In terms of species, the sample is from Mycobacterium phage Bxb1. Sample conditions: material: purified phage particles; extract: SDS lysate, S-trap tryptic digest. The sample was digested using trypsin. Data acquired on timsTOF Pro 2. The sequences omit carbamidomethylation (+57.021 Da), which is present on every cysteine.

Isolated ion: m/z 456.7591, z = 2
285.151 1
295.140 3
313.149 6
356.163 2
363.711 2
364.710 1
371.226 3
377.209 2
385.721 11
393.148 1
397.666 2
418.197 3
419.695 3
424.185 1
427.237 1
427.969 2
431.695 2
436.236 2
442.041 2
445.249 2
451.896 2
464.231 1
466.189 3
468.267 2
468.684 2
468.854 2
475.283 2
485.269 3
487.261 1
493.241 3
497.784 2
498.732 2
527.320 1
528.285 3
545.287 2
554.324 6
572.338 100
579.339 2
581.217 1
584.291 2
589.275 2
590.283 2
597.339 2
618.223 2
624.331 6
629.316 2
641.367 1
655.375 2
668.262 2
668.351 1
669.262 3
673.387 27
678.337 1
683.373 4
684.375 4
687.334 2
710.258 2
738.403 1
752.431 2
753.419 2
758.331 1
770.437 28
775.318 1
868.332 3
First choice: AAPTPSQLK
Confidence in the match: 99%
Modified residues: none | Theoretical neutral mass: 911.5076 Da | Explained intensity: 67% | Backbone bonds with an ion: 4 of 8 | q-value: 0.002 | Specificity: one end was not made by the enzyme | Residues the ladder does not order: S6-K9
Peaks accounted for:
285.151 1 ?
295.140 3 internal PSQ-H2O
313.149 6 internal PSQ
356.163 2 ?
363.711 2 ?
364.710 1 ?
371.226 3 y(3)-NH3
377.209 2 y(7)-NH3++
385.721 11 y(7)++
393.148 1 ?
397.666 2 ?
418.197 3 ?
419.695 3 ?
424.185 1 ?
427.237 1 ?
427.969 2 ?
431.695 2 ?
436.236 2 ?
442.041 2 ?
445.249 2 ?
451.896 2 ?
464.231 1 ?
466.189 3 ?
468.267 2 ?
468.684 2 ?
468.854 2 ?
475.283 2 y(4)
485.269 3 ?
487.261 1 ?
493.241 3 ?
497.784 2 ?
498.732 2 ?
527.320 1 ?
528.285 3 ?
545.287 2 ?
554.324 6 y(5)-H2O
572.338 100 y(5)
579.339 2 ?
581.217 1 ?
584.291 2 ?
589.275 2 ?
590.283 2 ?
597.339 2 ?
618.223 2 ?
624.331 6 internal PTPSQL
629.316 2 ?
641.367 1 ?
655.375 2 y(6)-H2O
668.262 2 ?
668.351 1 ?
669.262 3 ?
673.387 27 y(6)
678.337 1 ?
683.373 4 ?
684.375 4 ?
687.334 2 ?
710.258 2 ?
738.403 1 ?
752.431 2 y(7)-H2O
753.419 2 y(7)-NH3
758.331 1 ?
770.437 28 y(7)
775.318 1 ?
868.332 3 ?